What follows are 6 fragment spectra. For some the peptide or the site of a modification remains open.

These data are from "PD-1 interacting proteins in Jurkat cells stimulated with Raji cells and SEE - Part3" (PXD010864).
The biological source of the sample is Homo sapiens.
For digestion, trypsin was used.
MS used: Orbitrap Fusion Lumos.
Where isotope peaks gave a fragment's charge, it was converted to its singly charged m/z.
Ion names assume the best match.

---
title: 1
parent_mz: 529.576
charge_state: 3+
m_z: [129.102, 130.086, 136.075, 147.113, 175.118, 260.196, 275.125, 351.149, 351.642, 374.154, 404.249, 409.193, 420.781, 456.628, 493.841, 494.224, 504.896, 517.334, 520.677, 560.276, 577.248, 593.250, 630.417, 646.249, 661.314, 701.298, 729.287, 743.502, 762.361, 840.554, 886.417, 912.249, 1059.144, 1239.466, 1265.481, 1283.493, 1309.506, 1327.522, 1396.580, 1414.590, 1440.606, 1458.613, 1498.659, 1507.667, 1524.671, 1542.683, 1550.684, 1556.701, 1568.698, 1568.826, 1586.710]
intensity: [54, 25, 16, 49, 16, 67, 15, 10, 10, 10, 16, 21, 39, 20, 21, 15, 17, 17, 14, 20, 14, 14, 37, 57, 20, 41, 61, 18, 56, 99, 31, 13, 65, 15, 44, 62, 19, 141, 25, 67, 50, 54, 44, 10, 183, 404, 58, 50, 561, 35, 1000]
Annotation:
| m/z | ion |
|---|---|
| 147.113 | y1+ |
| 260.196 | y2+ |
| 886.417 | y8+ |
| 409.193 | b3+ |
| 701.298 | b5+ |
| 351.149 | b5++ |
| 1327.522 | b11+ |
| 1440.606 | b12+ |
| 129.102 | y1-H2O+ |
| 130.086 | y1-NH3+ |
| 1309.506 | b11-H2O+ |
| 1586.710 | p+ |
| 136.075 | immonium Y |
Leading candidate: HRDYETATLSDIK with a calcium ion in place of two protons (+37.947 Da) (unlocalised) (confidence 40%); or another sequence or form (confidence 60%)

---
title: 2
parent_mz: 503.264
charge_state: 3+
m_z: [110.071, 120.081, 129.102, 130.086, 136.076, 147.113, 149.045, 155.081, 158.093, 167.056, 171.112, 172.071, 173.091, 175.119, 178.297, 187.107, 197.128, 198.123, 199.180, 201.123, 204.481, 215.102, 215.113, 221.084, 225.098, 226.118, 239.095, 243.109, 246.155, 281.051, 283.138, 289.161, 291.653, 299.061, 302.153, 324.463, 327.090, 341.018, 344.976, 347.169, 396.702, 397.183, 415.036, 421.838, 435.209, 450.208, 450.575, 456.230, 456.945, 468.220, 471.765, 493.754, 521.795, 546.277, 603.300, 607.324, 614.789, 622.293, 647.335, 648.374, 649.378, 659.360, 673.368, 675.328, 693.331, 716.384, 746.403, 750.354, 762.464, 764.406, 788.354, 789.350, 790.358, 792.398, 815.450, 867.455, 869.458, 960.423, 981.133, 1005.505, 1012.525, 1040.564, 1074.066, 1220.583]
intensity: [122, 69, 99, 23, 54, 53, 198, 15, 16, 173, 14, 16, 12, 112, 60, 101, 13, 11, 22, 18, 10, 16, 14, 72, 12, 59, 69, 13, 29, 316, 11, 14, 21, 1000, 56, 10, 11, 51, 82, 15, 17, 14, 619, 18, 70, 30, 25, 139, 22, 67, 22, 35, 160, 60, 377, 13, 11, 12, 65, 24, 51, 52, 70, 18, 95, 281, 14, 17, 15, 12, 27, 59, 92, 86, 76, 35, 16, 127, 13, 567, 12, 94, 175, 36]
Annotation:
| m/z | ion |
|---|---|
| 175.119 | y1+ |
| 456.230 | y3+ |
| 603.300 | y4+ |
| 302.153 | y4++ |
| 716.384 | y5+ |
| 815.450 | y6+ |
| 1040.564 | y8+ |
| 450.575 | y11+++ |
| 397.183 | b4+ |
| 468.220 | b5+ |
| 283.138 | b6++ |
| 693.331 | b7+ |
| 347.169 | b7++ |
| 792.398 | b8+ |
| 396.702 | b8++ |
| 158.093 | y1-NH3+ |
| 450.208 | b5-H2O+ |
| 764.406 | a8+ |
| 110.071 | immonium H |
| 120.081 | immonium F |
Leading candidate: ASHTAPQVLFSH(cam)R (confidence 75%); or another sequence or form (confidence 25%)

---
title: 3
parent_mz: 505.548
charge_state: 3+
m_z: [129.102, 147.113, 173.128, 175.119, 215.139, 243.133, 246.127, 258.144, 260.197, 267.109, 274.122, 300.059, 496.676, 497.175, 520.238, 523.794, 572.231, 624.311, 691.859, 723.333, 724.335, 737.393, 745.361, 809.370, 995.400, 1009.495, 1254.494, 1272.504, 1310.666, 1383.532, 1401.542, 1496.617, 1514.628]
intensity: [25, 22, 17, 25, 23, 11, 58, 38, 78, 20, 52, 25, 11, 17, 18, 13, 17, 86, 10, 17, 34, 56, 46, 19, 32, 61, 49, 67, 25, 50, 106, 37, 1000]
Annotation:
| m/z | ion |
|---|---|
| 175.119 | y1+ |
| 520.238 | y4+ |
| 572.231 | y10++ |
| 1272.504 | y11+ |
| 1401.542 | y12+ |
| 243.133 | b2+ |
| 995.400 | b9+ |
| 1254.494 | y11-H2O+ |
| 1383.532 | y12-H2O+ |
| 215.139 | a2+ |
| 1514.628 | p+ |
Leading candidate: LEEAEKAADESER + a calcium ion in place of two protons (+37.947 Da) (site open) (confidence 40%); or another sequence or form (confidence 60%)

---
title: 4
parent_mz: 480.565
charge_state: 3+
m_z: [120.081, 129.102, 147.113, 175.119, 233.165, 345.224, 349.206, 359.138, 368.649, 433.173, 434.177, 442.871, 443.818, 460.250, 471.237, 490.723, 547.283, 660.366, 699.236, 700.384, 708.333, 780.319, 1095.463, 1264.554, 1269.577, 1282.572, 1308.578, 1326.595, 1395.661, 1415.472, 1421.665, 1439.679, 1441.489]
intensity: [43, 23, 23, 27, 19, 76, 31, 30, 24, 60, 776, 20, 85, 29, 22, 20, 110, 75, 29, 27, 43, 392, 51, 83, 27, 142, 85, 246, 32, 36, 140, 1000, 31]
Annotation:
| m/z | ion |
|---|---|
| 175.119 | y1+ |
| 345.224 | y3+ |
| 460.250 | y4+ |
| 547.283 | y5+ |
| 660.366 | y6+ |
| 1269.577 | y11+ |
| 1326.595 | y12+ |
| 442.871 | y12+++ |
| 780.319 | b7+ |
| 1095.463 | b10+ |
| 1308.578 | y12-H2O+ |
| 1439.679 | p+ |
Leading candidate: IGNLQTDLSDGLR and a calcium ion in place of two protons (+37.947 Da), position not fixed by the fragments (confidence 90%)
Source protein: Filamin-B (FLNB, O75369)

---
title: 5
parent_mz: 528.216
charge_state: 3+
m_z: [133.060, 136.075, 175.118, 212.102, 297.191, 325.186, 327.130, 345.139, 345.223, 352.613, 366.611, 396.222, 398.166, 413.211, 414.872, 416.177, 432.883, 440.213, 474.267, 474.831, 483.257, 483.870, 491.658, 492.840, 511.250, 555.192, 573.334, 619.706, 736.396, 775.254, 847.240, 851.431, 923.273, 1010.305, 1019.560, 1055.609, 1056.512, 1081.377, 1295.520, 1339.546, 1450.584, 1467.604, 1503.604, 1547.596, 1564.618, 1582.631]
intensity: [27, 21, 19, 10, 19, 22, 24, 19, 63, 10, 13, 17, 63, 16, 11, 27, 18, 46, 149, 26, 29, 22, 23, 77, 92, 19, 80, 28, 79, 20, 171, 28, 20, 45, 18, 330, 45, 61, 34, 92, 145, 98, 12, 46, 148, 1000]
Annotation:
| m/z | ion |
|---|---|
| 175.118 | y1+ |
| 345.223 | y3+ |
| 474.267 | y4+ |
| 573.334 | y5+ |
| 736.396 | y6+ |
| 851.431 | y7+ |
| 1339.546 | y11+ |
| 1467.604 | y12+ |
| 847.240 | b7+ |
| 1010.305 | b8+ |
| 1450.584 | y12-NH3+ |
| 1582.631 | p+ |
| 136.075 | immonium Y |
Leading candidate: DQGTYEDYVEGLR plus a calcium ion in place of two protons (+37.947 Da), site not determined (confidence 85%); or DQTGYEDYVEGLR, carrying a calcium ion in place of two protons (+37.947 Da) at an undetermined site (confidence 5%)
The peaks leave doubt about the order of one residue pair.
Source protein: Myosin light polypeptide 6 (MYL6, P60660)

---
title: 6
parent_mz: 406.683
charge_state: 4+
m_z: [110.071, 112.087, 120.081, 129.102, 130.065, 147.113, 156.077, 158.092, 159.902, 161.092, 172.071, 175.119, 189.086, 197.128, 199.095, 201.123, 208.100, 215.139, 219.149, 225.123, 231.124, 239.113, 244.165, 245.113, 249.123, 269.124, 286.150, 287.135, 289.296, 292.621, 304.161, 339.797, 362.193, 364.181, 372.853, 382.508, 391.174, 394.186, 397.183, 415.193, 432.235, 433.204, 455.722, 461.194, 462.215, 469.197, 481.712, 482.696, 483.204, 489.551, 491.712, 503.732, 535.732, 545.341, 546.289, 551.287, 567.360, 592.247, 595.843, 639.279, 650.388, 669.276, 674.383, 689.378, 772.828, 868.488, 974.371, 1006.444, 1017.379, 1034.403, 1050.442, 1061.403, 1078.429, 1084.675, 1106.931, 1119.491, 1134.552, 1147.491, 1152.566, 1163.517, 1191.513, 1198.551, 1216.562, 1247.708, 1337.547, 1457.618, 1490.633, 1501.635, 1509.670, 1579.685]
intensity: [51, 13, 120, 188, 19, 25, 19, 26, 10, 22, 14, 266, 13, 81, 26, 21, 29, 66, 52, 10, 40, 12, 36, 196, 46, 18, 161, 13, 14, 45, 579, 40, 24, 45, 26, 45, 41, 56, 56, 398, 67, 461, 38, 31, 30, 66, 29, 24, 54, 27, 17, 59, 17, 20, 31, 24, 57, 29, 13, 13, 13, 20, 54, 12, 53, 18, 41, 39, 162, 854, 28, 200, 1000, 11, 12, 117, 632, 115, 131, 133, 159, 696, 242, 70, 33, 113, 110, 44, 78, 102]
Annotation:
| m/z | ion |
|---|---|
| 175.119 | y1+ |
| 304.161 | y2+ |
| 433.204 | y3+ |
| 546.289 | y4+ |
| 461.194 | y11+++ |
| 1509.670 | y12+ |
| 1078.429 | b9+ |
| 1191.513 | b10+ |
| 158.092 | y1-NH3+ |
| 286.150 | y2-H2O+ |
| 287.135 | y2-NH3+ |
| 415.193 | y3-H2O+ |
| 208.100 | y3-H2O++ |
| 362.193 | b3-H2O+ |
| 1061.403 | b9-NH3+ |
| 1163.517 | a10+ |
| 110.071 | immonium H |
| 112.087 | immonium R-NH3 |
Leading candidate: NKHEAMITDLEER, carrying a calcium ion in place of two protons (+37.947 Da) at an undetermined site (confidence 90%)
Source protein: Myosin-9 (MYH9, P35579)